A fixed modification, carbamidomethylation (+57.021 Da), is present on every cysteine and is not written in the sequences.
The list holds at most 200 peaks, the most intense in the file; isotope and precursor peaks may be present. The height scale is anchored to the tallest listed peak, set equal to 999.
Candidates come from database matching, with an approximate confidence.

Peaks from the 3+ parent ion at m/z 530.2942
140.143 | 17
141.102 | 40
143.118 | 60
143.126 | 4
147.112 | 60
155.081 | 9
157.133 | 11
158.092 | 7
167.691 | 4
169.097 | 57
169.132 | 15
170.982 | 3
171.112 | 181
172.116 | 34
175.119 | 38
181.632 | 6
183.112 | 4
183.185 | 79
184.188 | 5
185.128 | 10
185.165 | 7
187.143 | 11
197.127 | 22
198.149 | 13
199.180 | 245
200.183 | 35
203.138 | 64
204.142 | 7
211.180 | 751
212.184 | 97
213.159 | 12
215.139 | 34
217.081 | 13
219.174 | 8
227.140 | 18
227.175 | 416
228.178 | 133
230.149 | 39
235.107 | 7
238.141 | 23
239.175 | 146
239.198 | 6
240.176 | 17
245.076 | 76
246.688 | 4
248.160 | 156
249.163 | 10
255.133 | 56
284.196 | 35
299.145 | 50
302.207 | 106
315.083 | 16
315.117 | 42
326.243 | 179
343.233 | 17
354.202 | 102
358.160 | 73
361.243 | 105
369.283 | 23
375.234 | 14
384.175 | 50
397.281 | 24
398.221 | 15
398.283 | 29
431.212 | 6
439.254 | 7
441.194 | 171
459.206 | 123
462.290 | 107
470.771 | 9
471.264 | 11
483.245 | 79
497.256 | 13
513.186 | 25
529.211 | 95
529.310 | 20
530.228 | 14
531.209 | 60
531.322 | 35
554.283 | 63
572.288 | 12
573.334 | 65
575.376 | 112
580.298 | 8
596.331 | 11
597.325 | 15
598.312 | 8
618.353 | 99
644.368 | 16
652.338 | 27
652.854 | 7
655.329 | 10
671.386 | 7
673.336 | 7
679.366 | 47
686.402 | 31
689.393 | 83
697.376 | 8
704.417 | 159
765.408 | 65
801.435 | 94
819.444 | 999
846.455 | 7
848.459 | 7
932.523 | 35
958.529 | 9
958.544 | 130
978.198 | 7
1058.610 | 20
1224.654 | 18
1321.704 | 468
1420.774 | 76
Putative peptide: unknown
Neutral mass: 1587.861 Da

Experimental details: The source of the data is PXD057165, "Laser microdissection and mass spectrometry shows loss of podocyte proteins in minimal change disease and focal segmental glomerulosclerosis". Species sampled: Homo sapiens. Observational proteomic study comparing podocyte proteins in laser-microdissected glomeruli from kidney biopsies of adults with minimal change disease and primary focal segmental glomerulosclerosis against membranous nephropathy (proteinuric control) and time-zero kidney transplant biopsies (nonproteinuric control). Each case was processed and analysed separately by label-free LC-MS/MS. Sample details: material: kidney glomeruli (laser-microdissected, FFPE biopsy); clinical group: membranous nephropathy. Digestion of the proteins employed trypsin. Tandem mass spectra were obtained on Q Exactive.